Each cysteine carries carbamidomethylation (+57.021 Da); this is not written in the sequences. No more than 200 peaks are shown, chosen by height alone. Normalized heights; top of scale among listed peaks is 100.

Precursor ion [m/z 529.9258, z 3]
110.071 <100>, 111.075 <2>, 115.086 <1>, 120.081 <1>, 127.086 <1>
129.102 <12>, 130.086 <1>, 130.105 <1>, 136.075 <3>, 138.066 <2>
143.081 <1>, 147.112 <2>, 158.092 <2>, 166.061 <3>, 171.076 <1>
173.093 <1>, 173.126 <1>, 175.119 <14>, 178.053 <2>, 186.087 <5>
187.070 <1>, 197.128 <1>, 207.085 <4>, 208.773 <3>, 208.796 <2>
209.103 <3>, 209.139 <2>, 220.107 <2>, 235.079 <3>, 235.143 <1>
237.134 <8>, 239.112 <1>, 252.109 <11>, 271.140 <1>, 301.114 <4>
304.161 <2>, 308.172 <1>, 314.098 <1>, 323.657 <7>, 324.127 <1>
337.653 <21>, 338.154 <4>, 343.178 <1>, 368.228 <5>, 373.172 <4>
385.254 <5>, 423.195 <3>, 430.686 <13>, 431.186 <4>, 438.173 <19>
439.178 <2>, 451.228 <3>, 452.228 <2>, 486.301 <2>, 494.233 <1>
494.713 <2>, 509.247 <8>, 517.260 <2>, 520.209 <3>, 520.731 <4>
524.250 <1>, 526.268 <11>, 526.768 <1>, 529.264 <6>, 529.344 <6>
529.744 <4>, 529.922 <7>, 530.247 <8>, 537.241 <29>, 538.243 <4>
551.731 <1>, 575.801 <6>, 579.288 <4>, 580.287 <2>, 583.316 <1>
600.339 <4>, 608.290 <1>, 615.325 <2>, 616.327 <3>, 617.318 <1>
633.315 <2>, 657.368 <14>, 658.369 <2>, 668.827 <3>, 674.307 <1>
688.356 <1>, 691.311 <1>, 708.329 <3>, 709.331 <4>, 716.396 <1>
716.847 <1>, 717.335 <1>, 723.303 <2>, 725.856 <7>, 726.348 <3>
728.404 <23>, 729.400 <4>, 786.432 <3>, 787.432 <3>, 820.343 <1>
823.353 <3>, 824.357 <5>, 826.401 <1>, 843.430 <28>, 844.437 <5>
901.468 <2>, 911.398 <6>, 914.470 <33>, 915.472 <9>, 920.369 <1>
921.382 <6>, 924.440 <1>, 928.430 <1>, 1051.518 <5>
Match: HNADVHADAGNTPIR (0.99)
Monoisotopic mass: 1586.7550 Da
Mass error: +0.4 ppm
Intensity explained: 74%
Backbone bonds with an ion: 13 of 14
Protein: Release factor glutamine methyltransferase (prmC, A0A9R0UD19)
Protein positions: 155-169
Taxon: Amycolatopsis mediterranei
Order taken from the database: P13-I14
Fragment assignments: Imm-H at 110.071, y9 at 914.470, b5 at 537.241, y8 at 843.430, y7 at 728.404, b6++ at 337.653, b4 at 438.173, y1 at 175.119, y6 at 657.368, b8++ at 430.686, b2 at 252.109, y10++ at 526.268, y9 iso1 at 915.472, internal-VH at 237.134, a5 at 509.247, p+++ at 529.922, y14++ at 725.856, y11++ at 575.801, y8 iso1 at 844.437, y3-NH3 at 368.228, y3 at 385.254, internal-NA at 186.087, y10 at 1051.518, b7++ at 373.172, b5 iso1 at 538.243, b6++ iso1 at 338.154, b8++ iso1 at 431.186, internal-NAD at 301.114, y5 at 600.339, b5-NH3 at 520.209, b2-NH3 at 235.079, internal-ADVH at 423.195, y13++ at 668.827, internal-HA at 209.103, y1-NH3 at 158.092, internal-VH-CO at 209.139, b4 iso1 at 439.178, y12++ at 633.315, y4 at 486.301, Imm-H iso1 at 111.075, y10-H2O++ at 517.260, b10++ at 494.713, y6 iso1 at 658.369, y10++ iso1 at 526.768, p-NH3+++ at 524.250, y8-NH3 at 826.401, y4-NH3++ at 235.143, internal-AD at 187.070, b6 at 674.307, y5-NH3 at 583.316, internal-VHA at 308.172, y14-NH3++ at 717.335, internal-HAD at 324.127, y14-H2O++ at 716.847, b11++ at 551.731
Probable co-eluting peptide: M[Oxidation]SDEQFER/2 at m/z 529.22, with y2 at 304.161, y3 at 451.228, y4 at 579.288, y5 at 708.329, y6 at 823.353

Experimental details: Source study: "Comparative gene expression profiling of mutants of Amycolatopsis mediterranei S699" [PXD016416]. The sample is from Amycolatopsis mediterranei S699. The digesting enzyme was trypsin. Instrument = Q Exactive.